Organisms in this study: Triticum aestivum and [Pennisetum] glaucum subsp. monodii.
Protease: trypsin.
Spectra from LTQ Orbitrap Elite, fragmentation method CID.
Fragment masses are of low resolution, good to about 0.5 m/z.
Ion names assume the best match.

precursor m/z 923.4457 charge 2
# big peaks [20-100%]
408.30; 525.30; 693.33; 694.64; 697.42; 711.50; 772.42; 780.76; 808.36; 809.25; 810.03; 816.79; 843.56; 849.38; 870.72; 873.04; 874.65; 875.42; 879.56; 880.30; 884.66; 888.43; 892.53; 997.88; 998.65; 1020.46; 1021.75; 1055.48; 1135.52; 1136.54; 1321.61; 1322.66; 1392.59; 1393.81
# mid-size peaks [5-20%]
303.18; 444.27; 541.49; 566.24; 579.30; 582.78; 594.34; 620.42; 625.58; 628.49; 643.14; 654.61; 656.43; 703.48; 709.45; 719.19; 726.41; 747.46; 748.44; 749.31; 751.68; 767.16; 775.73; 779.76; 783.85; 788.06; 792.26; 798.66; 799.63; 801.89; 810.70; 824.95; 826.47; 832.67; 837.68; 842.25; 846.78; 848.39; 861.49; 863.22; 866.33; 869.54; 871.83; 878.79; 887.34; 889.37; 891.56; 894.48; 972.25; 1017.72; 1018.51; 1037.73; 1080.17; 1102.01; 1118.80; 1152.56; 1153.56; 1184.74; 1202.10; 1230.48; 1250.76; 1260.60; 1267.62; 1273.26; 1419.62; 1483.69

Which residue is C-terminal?
Arginine, written R.

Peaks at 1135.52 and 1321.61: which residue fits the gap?
A difference of 186.09 is observed; it matches tryptophan (W), residue mass 186.08.

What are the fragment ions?
m/z 303.18: y(2) +QR
m/z 579.30: y(4) +FE
m/z 693.33: y(5) +N
m/z 808.36: y(6) +D
m/z 1020.46: y(8) +VL
m/z 1135.52: y(9) +D
m/z 1321.61: y(10) +W
m/z 1392.59: y(11) +A
m/z 780.76: y(13)++ +PA
m/z 525.30: b(6)
m/z 711.50: b(7) +W
m/z 826.47: b(8) +D
m/z 1153.56: b(11) +VLD
m/z 1267.62: b(12) +N
m/z 809.25: y(6) iso1
m/z 1136.54: y(9) iso1
m/z 1322.66: y(10) iso1

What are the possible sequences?
VEGPAAWDVLDNFEQR (confident)